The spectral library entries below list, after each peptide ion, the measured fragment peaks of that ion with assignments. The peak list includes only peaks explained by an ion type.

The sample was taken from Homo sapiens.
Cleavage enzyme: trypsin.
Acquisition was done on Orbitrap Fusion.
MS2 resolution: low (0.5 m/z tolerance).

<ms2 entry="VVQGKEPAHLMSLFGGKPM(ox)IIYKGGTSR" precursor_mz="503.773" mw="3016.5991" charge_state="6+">
<mz>120.28 136.21 171.13 199.23 244.16 477.23 494.50 530.49 768.44</mz>
<int>74.7 59.8 51.2 42.0 36.7 56.6 100.0 28.6 31.4</int>
<label>"immonium F" "immonium Y" "a2" "b2" "y2-18" "y5" "y14^3+" "b10^2+" "y7"</label>
</ms2>
Match confidence: highly likely, 95%

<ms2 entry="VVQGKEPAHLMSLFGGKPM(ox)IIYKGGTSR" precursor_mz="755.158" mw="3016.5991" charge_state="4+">
<mz>136.19 171.17 199.17 327.12 473.63 530.46 605.20 740.97 769.62 793.34 809.24 814.71 863.34 871.25 898.10 914.64 940.80</mz>
<int>29.4 100.0 38.1 33.0 45.5 59.7 44.0 60.3 22.4 27.1 21.9 46.8 19.3 55.7 65.4 57.7 45.5</int>
<label>"immonium Y" "a2" "b2" "b3" "b9^2+" "b10^2+" "y6" "y14^2+" "b14^2+" "y22^3+" "b8" "y15^2+" "y8-18" "y16^2+" "y25^3+" "y17^2+" "y26^3+"</label>
</ms2>
Match confidence: almost certain, 99%